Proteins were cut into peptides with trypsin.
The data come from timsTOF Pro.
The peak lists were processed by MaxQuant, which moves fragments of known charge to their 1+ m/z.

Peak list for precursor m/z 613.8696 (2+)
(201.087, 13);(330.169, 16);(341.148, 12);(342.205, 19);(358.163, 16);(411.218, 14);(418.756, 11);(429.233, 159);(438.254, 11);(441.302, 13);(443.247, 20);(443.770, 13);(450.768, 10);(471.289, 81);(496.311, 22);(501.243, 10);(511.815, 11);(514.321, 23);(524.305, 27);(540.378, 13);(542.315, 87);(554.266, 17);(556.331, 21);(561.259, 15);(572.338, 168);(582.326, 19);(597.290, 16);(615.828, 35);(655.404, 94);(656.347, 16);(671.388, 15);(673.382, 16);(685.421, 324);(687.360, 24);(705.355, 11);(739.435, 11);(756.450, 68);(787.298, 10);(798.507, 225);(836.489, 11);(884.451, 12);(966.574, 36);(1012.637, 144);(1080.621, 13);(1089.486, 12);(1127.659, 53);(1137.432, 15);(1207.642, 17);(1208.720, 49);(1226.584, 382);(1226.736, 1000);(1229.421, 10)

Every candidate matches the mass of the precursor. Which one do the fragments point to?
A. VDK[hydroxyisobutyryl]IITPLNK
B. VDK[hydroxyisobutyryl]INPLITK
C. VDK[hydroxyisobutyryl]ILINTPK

The peptide is VDK[hydroxyisobutyryl]IITPLNK (A). Compare the matched b and y ions: 12 for A, 7 for B and 9 for C.

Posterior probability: 0.90
Labelled peaks: {"411.218": "b3-H2O", "429.233": "b3", "443.247": "int. DK[hydroxyisobutyryl]I", "471.289": "y4", "514.321": "a4", "524.305": "b4-H2O", "542.315": "b4", "556.331": "int. DK[hydroxyisobutyryl]II", "572.338": "y5", "655.404": "b5", "685.421": "y6", "756.450": "b6", "798.507": "y7", "966.574": "b8", "1012.637": "y8", "1080.621": "b9", "1127.659": "y9", "1226.736": "precursor"}